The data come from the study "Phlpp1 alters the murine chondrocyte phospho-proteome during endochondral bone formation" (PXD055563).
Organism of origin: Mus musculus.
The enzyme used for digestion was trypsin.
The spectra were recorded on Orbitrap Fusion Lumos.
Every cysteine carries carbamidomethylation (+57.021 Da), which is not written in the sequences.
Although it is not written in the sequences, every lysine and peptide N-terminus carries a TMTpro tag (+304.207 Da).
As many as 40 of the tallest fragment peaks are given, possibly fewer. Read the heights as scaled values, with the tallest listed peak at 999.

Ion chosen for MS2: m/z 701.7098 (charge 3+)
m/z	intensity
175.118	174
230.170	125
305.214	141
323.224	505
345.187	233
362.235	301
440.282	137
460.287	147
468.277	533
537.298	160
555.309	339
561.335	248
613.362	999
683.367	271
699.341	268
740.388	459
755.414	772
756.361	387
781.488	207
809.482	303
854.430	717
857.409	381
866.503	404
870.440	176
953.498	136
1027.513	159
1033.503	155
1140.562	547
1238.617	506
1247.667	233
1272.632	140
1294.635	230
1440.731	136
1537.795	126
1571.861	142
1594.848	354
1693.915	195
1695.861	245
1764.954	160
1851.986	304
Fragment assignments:
- 175.118: y1
- 305.214: tag ion
- 345.187: y3
- 362.235: b1
- 613.362: b4
- 699.341: y7
- 756.361: y8
- 781.488: a6
- 809.482: b6
- 857.409: y9
- 866.503: b7
- 1027.513: y11
- 1140.562: y12
- 1294.635: y14
Peptide call: GPPGPVGPP[Oxidation]GLTGPAGEP[Oxidation]GR (moderate, 75%)
Neutral mass: 2102.108 Da